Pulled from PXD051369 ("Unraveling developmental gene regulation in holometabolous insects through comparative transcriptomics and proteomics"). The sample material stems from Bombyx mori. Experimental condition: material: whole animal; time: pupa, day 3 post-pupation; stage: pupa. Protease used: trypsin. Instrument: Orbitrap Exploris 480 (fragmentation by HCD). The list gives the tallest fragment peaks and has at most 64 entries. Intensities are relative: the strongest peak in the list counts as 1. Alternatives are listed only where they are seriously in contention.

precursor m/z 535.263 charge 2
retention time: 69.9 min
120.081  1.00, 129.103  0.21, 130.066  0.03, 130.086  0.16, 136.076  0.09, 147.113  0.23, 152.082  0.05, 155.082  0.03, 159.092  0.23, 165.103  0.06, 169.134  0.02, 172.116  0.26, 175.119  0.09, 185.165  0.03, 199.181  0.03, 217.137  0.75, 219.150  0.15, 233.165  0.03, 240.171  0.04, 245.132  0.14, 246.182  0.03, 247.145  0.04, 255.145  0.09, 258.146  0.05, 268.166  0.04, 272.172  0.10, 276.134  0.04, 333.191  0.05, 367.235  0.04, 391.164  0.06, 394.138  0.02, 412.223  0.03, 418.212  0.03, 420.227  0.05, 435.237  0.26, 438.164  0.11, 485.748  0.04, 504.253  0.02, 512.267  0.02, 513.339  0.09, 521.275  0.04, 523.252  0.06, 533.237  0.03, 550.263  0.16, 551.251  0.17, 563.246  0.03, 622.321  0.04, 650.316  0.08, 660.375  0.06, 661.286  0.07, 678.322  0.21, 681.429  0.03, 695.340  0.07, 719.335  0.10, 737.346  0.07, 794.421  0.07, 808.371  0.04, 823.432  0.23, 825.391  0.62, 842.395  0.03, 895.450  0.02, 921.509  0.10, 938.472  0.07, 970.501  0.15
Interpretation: MIFQDYPR 0.99
Share of listed intensity explained: 51% | Backbone bonds with an ion: 7 of 7 | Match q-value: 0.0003 | Neutral mass: 1068.511 Da | Order not shown by the fragments: none
Annotated peaks:
120.081  1.00 = imm(F), 129.103  0.21 = none, 130.066  0.03 = none, 130.086  0.16 = none, 136.076  0.09 = imm(Y), 147.113  0.23 = none, 152.082  0.05 = none, 155.082  0.03 = none, 159.092  0.23 = none, 165.103  0.06 = none, 169.134  0.02 = none, 172.116  0.26 = none, 175.119  0.09 = y1, 185.165  0.03 = none, 199.181  0.03 = none, 217.137  0.75 = a2, 219.150  0.15 = none, 233.165  0.03 = none, 240.171  0.04 = none, 245.132  0.14 = b2, 246.182  0.03 = none, 247.145  0.04 = none, 255.145  0.09 = y2-NH3, 258.146  0.05 = none, 268.166  0.04 = none, 272.172  0.10 = y2, 276.134  0.04 = internal FQ, 333.191  0.05 = none, 367.235  0.04 = none, 391.164  0.06 = internal FQD, 394.138  0.02 = none, 412.223  0.03 = none, 418.212  0.03 = y3-NH3, 420.227  0.05 = none, 435.237  0.26 = y3, 438.164  0.11 = none, 485.748  0.04 = none, 504.253  0.02 = none, 512.267  0.02 = none, 513.339  0.09 = none, 521.275  0.04 = none, 523.252  0.06 = none, 533.237  0.03 = y4-NH3, 550.263  0.16 = y4, 551.251  0.17 = none, 563.246  0.03 = none, 622.321  0.04 = none, 650.316  0.08 = none, 660.375  0.06 = none, 661.286  0.07 = none, 678.322  0.21 = y5, 681.429  0.03 = none, 695.340  0.07 = none, 719.335  0.10 = none, 737.346  0.07 = none, 794.421  0.07 = none, 808.371  0.04 = y6-NH3, 823.432  0.23 = none, 825.391  0.62 = y6, 842.395  0.03 = none, 895.450  0.02 = none, 921.509  0.10 = none, 938.472  0.07 = y7, 970.501  0.15 = none